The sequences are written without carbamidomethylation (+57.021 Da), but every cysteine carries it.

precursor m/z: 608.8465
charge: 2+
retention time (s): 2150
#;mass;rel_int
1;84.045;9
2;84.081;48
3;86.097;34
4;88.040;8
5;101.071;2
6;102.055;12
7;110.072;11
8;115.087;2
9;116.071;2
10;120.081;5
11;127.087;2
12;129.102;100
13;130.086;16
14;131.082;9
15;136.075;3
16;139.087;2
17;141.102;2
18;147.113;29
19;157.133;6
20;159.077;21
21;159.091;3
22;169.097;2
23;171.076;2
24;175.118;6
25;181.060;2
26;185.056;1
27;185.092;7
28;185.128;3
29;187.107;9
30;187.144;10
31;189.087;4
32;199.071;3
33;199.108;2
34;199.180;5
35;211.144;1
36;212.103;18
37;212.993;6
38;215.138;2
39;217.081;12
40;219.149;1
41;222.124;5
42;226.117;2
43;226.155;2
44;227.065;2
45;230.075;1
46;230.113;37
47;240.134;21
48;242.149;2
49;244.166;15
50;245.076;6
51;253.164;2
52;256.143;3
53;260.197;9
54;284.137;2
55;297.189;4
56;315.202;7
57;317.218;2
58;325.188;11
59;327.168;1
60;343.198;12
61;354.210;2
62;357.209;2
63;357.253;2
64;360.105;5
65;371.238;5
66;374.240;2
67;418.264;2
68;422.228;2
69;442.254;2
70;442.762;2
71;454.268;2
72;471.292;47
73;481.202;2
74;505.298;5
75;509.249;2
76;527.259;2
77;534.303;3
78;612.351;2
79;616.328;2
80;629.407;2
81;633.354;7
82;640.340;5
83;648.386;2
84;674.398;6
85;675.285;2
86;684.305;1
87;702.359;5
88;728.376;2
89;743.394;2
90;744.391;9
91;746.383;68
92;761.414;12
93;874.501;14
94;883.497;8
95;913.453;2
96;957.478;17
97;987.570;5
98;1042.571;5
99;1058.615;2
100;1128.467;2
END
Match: SAALIQQSTAVK, 99%
Modifications: none | Molecular formula: C52H93N15O18 | Explained intensity: 50% | Cleavages seen: 9 of 11 | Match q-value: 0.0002 | Order taken from the database: S1-A2, A10-V11
What each peak is: 129.102 -> y1-H2O | 84.081 -> immonium K-NH3 | 230.113 -> b3 | 86.097 -> immonium L/I | 147.113 -> y1 | 159.077 -> b2 | 212.103 -> b3-H2O | 130.086 -> y1-NH3 | 874.501 -> y8 | 343.198 -> b4 | 761.414 -> y7 | 325.188 -> b4-H2O | 131.082 -> a2 | 84.045 -> immonium Q-NH3 | 744.391 -> y7-NH3 | 633.354 -> y6 | 315.202 -> a4 | 987.570 -> y9 | 505.298 -> y5 | 1058.615 -> y10 | 101.071 -> immonium Q | 616.328 -> y6-NH3 | 317.218 -> y3 | 743.394 -> y7-H2O | 418.264 -> y4

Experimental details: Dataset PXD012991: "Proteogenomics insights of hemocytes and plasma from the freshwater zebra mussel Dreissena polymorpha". The sample was taken from Dreissena polymorpha. The protease here was trypsin. The instrument used was Q Exactive.